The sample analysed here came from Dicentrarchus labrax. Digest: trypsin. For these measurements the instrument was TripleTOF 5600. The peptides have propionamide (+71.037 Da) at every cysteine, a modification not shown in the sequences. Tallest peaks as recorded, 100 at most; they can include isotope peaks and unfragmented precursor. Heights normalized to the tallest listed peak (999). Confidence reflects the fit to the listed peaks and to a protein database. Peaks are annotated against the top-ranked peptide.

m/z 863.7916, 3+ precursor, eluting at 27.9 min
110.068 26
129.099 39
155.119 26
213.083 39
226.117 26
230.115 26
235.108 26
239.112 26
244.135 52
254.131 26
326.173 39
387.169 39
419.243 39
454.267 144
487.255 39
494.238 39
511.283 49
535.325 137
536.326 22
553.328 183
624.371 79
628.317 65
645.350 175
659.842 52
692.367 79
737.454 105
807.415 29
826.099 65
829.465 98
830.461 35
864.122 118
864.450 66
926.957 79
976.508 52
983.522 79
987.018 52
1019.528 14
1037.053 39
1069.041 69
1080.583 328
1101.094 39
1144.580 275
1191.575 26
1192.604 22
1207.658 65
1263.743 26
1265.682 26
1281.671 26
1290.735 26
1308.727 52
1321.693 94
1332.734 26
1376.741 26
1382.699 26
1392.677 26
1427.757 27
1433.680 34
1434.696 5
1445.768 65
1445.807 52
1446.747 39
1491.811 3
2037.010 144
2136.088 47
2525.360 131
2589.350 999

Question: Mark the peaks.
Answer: 419.24 = y3 +LMR | 645.35 = y5 +PE | 829.47 = y7 +AI | 976.51 = y8 +M(ox) | 1144.58 = y10 +PA | 1382.70 = y12 +TH | 926.96 = y16(2+) | 2037.01 = y18 +AI | 2136.09 = y19 +V | 826.10 = y22(3+) +PDK | 326.17 = b3 +LPD | 454.27 = b4 +K | 553.33 = b5 +V | 624.37 = b6 +A | 737.45 = b7 +I | 1207.66 = b11 | 1308.73 = b12 +T | 1445.77 = b13 +H | 628.32 = y5-NH3 | 1080.58 = y10-CH4SO | 535.33 = b5-H2O | 1427.76 = b13-H2O | 2589.35 = parent | 387.17 = internal-PAM(ox)A | 536.33 = b5-H2O isotope

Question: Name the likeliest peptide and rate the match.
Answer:
  LPDKVAIQLNDTHPAM(ox)AIPELMR: very strong